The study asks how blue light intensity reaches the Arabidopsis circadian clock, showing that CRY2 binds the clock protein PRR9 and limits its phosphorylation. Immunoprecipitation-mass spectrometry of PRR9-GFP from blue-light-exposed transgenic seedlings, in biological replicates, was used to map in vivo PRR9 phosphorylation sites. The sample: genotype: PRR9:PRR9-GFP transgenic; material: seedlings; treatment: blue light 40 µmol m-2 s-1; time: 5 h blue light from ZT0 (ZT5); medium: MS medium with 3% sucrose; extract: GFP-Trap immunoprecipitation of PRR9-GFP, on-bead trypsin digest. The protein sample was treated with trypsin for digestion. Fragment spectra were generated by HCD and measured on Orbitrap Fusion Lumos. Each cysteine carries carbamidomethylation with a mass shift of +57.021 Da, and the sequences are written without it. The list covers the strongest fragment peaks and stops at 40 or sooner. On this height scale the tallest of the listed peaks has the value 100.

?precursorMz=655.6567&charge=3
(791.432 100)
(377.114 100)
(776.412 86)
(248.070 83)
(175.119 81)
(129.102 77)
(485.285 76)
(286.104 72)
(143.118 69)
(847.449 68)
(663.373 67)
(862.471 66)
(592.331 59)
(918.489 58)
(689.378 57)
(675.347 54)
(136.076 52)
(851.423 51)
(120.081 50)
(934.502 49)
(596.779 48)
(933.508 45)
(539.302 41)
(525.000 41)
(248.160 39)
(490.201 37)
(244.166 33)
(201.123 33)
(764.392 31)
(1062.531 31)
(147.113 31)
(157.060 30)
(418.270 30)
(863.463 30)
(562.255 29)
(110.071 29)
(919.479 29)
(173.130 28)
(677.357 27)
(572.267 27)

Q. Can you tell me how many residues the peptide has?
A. Its length is 20 residues.

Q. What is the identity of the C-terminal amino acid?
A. Lysine, symbol K.

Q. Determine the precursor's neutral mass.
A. Subtract 1.00728 from the m/z and multiply the result by 3: 1963.948 Da.

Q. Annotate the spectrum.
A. 147.113 = y1+ +K, 248.160 = y2+ +T, 418.270 = y4+ +GL, 592.331 = y6+ +SS, 663.373 = y7+ +A, 791.432 = y9+ +GA, 862.471 = y10+ +A, 933.508 = y11+ +A, 1062.531 = y12+ +E, 248.070 = b2+ +SC, 377.114 = b3+ +E, 490.201 = b4+ +L, 129.102 = y1-H2O+, 201.123 = y4-NH3++

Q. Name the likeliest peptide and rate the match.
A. SCELLGDKEAAGAASSGLTK (prob. 99%)

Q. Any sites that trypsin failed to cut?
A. The chain stayed uncut after K8, which makes 1.

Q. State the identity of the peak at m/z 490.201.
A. m/z 490.201: b4+, the first 4 residues (SCEL), charge 1+.

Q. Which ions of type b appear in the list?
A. b2, b3 and b4.

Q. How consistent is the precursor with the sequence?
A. Theoretical m/z 655.6580; mass error -1.9 ppm.